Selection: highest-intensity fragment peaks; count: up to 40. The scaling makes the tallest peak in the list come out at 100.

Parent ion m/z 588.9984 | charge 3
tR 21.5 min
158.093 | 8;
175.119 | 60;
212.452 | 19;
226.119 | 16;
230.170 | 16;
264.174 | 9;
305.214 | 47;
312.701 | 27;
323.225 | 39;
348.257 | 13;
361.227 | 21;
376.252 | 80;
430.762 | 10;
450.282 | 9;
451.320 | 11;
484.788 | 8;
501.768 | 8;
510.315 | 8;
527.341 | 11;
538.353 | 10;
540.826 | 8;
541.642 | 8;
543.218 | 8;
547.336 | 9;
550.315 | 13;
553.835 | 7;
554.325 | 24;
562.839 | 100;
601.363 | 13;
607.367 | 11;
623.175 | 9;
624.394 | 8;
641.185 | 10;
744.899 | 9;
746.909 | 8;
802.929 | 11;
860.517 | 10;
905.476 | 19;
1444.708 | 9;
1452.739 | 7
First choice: (tmtpro)-DRSQNPPQSK(tmtpro) (confidence 90%)
Modified residues: a TMTpro tag on the N-terminus and a TMTpro tag on K10
Molecular formula: C62[13C]14H127N19[15N]4O24
Calculated monoisotopic mass: 1763.9775 Da
Cleavages seen: 4 of 9
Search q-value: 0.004
Order not shown by the fragments: D1-N5, P7-Q8
Annotation:
- 305.21: intact tag
- 430.76: y5++
- 451.32: y1
- 501.77: b6++
- 538.35: y2
- 860.52: y5
- 905.48: b5

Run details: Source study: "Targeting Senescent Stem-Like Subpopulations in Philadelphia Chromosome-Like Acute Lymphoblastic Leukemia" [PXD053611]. The biological source of the sample is Mus musculus. Recorded for this sample: run type: fraction series; material: leukemia cells from xenograft; health: CRLF2-rearranged Ph-like B-cell acute lymphoblastic leukemia; treatment: ruxolitinib in vivo; extract: TiO2 phosphopeptide enrichment; mixed channels: ruxolitinib 0, 3, 7, 28, 56 days in two xenograft models; fraction: 19. Digestion protease: trypsin. Measured on Q Exactive HF (HCD).